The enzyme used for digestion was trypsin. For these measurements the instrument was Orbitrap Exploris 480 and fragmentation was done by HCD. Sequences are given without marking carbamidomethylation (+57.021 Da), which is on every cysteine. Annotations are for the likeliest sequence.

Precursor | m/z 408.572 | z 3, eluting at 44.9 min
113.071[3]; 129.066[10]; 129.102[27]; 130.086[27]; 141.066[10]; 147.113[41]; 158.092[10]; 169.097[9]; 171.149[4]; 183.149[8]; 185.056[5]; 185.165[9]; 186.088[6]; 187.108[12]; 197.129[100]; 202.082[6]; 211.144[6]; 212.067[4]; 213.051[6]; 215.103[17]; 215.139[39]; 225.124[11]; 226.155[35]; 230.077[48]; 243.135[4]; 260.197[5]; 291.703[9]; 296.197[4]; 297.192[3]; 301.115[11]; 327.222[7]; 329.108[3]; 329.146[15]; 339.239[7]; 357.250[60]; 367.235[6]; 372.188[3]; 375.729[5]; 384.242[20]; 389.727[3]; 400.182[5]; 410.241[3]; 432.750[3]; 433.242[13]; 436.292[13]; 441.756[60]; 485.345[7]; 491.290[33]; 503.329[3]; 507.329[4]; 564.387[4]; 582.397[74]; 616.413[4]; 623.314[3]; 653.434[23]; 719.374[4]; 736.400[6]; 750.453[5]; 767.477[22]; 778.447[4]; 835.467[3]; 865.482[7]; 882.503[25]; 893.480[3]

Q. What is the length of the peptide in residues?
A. 11 amino acid residues.

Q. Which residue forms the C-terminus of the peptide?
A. K (lysine).

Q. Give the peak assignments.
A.
mz,ion
147.113,y1
260.197,y2
357.250,y3
485.345,y4
582.397,y5
291.703,y5^2
653.434,y6
327.222,y6^2
767.477,y7
384.242,y7^2
882.503,y8
441.756,y8^2
491.290,y9^2
243.135,b2
129.102,y1-18
130.086,y1-17
339.239,y3-18
750.453,y7-17
375.729,y7-17^2
865.482,y8-17
432.750,y8-18^2
433.242,y8-17^2
225.124,b2-18
215.139,a2
158.092,int NA-28
169.097,int AP
183.149,int PI-28
186.088,int NA
187.108,int VD-28
202.082,int DN-28
211.144,int PI
215.103,int VD
226.155,int PK
230.077,int DN
297.192,int APK
301.115,int DNA
329.146,int VDN
400.182,int VDNA
436.292,int PKPI

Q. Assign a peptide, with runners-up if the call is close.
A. ELVDNAPKPIK
ID confidence: confident

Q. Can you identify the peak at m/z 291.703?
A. The peak at m/z 291.703 is y5^2: the last 5 residues (PKPIK), charge 2+.

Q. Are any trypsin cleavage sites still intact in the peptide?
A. There are none.